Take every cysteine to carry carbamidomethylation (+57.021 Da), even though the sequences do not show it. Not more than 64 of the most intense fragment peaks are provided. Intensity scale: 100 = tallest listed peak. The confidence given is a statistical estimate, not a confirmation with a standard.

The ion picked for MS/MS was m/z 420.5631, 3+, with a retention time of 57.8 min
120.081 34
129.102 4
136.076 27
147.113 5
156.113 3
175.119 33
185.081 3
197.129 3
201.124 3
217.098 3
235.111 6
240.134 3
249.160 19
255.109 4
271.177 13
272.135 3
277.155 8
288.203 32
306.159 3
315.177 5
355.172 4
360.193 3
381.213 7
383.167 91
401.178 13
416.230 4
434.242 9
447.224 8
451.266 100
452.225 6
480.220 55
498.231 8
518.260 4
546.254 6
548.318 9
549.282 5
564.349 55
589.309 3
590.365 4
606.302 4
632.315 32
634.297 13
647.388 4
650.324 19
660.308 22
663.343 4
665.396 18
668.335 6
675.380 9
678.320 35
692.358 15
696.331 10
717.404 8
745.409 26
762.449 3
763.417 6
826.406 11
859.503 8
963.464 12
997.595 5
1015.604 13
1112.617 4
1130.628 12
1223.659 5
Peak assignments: immonium Y 136.076; y1 175.119; internal LY-CO 249.160; y2-NH3 271.177; internal DR 272.135; internal LY 277.155; y2 288.203; b3-H2O 383.167; b3 401.178; y3-NH3 434.242; y3 451.266; b4-H2O 480.220; b4 498.231; y4 564.349; y5-H2O 647.388; y5 665.396; a6 668.335; b6-H2O 678.320; b6 696.331; y6 762.449; y7 859.503; y8-H2O 997.595; y8 1015.604; y9-H2O 1112.617; y9 1130.628
Candidates, best first: {"EDRPPTLYIR": "99%"}
Mods: none; Molecular formula: C56H90N16O17; Calculated monoisotopic mass: 1258.6670 Da; Share of listed intensity explained: 64%; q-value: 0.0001; Protein match: DUF4776 domain-containing protein (g.10881, A0A1B6GNJ3); Location: 221-230; Residues whose order the peaks leave open: none

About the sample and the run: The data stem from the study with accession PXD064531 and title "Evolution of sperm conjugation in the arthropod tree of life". Sample conditions: organism: Cuerna striata; material: spermatostyles (pooled from several males); extract: SDS-PAGE gel slice, in-gel tryptic digest; fraction: gel slice 3. Digestion of the proteins employed trypsin. Data were collected on Orbitrap Fusion Lumos.